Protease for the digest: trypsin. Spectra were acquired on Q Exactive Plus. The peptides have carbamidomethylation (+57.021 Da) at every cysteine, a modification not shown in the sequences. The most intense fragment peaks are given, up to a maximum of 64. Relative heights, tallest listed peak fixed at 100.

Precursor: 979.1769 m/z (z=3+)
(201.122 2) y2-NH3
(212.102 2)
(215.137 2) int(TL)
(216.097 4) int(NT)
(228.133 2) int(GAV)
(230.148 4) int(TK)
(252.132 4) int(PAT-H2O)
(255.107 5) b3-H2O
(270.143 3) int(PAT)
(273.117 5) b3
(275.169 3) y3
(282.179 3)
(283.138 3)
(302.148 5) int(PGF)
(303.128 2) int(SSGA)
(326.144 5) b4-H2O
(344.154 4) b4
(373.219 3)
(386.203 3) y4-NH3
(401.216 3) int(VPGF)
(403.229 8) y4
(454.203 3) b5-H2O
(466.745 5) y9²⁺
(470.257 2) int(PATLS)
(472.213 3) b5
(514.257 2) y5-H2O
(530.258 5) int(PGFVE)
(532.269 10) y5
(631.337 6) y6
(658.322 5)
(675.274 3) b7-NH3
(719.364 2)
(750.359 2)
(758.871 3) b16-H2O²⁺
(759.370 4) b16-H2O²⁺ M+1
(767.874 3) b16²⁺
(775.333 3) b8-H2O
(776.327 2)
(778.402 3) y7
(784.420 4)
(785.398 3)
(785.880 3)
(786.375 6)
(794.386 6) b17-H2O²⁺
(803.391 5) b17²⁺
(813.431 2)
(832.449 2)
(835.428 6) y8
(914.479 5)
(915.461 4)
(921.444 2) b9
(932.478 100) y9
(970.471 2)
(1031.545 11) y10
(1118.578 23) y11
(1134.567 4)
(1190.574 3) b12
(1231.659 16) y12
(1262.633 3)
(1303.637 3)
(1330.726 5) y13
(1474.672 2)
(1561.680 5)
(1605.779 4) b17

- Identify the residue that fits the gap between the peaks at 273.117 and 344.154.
  The difference is 71.037, which corresponds to alanine (A), residue mass 71.037.

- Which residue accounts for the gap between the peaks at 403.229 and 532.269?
  The distance between the peaks is 129.040, which fits the residue mass of glutamate (E), 129.043.

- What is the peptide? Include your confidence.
  GNTAQGYTKPATLSSGAVISVPGFVEQGAK, near certain

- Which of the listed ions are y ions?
  y3, y4, y5, y6, y7, y8, y9, y10, y11, y12 and y13.